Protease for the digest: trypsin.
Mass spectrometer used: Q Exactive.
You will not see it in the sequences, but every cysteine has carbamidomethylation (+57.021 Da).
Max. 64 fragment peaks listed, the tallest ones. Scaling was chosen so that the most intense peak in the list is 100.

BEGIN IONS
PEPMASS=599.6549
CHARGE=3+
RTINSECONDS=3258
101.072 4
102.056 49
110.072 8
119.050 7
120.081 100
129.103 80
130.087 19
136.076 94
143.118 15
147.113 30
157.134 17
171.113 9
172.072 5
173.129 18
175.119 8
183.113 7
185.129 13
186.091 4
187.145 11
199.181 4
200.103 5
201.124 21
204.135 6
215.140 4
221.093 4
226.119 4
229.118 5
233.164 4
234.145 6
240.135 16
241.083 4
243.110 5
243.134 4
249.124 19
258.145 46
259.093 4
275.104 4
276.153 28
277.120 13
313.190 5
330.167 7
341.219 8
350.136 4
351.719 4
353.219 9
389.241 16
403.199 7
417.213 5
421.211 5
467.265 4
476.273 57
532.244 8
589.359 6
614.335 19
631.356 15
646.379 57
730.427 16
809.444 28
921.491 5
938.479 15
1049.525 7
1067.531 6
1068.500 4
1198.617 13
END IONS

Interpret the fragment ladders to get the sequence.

The precursor at m/z 599.6549, charge 3+, has a neutral mass of 1795.943 Da.

Start at 19.018 (water plus a proton) and follow the y series from the C-terminus:
y1 147.113: +128.095 = K
y2 276.153: +129.040 = E
y3 389.241: +113.088 = L/I
y4 476.273: +87.032 = S
y5 589.359: +113.086 = L/I
y6 646.379: +57.020 = G
y7 809.444: +163.065 = Y
y8 938.479: +129.035 = E
y9 1067.531: +129.052 = E
Beyond the last y ion, up to the whole peptide (MH+): 729.42 = a gap, not read here

b-ion series, N-terminus onward, starting at 1.007 (a proton):
b 631.356: +630.349 = a gap, not read here
b 730.427: +99.071 = V

Reading, N- to C-terminus: [630.349 Da]VEEYGLSLEK (unresolved stretches are given as masses). Each L may be isoleucine.

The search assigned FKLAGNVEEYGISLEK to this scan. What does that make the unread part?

FKLAGN weighs 630.349, for the gap of 630.349.
Whole peptide: calculated 1795.936 Da, measured 1795.943.

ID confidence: firm, 99%
Assigned peaks:
imm E	102.056
imm F	120.081
y1-H2O+	129.103
y1-NH3+	130.087
imm Y	136.076
GI-CO internal	143.118
y1+	147.113
LA-CO internal	157.134
GI internal	171.113
GN internal	172.072
IS-CO internal	173.129
IS-H2O internal	183.113
LA internal	185.129
IS internal	201.124
LE-CO internal	215.140
YG internal	221.093
VE internal	229.118
EE-H2O internal	241.083
AGN internal	243.110
LE internal	243.134
y2-H2O+	258.145
EE internal	259.093
y2+	276.153
SLE internal	330.167
EYG internal	350.136
y3+	389.241
YGIS internal	421.211
y4+	476.273
y5+	589.359
b6-NH3+	614.335
b6+	631.356
y6+	646.379
b7+	730.427
y7+	809.444
y8+	938.479
y9-H2O+	1049.525
y9+	1067.531